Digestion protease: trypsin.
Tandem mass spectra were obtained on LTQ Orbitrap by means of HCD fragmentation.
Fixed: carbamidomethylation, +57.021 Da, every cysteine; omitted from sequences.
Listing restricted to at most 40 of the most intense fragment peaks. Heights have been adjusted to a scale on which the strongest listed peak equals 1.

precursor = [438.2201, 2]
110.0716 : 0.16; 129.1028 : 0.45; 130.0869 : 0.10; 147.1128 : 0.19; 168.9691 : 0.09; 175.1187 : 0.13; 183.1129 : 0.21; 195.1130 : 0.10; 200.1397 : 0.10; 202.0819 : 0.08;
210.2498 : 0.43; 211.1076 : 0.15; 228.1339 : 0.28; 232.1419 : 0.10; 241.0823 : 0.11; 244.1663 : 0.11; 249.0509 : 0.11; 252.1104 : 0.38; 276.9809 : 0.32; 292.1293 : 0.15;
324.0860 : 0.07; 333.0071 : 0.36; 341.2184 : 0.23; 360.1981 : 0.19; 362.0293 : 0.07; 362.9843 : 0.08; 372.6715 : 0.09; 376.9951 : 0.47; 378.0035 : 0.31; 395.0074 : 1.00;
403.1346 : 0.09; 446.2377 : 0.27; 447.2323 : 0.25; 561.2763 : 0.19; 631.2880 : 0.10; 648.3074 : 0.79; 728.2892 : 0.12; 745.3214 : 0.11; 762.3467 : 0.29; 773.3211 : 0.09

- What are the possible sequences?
  LNSNSGAGR
Est. probability: 99%

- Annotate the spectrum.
  y1 175.1187
a2 200.1397
b2-NH3 211.1076
b2 228.1339
y2 232.1419
y4 360.1981
y8-H2O++ 372.6715
y5 447.2323
y6 561.2763
y7-NH3 631.2880
y7 648.3074
y8-NH3 745.3214
y8 762.3467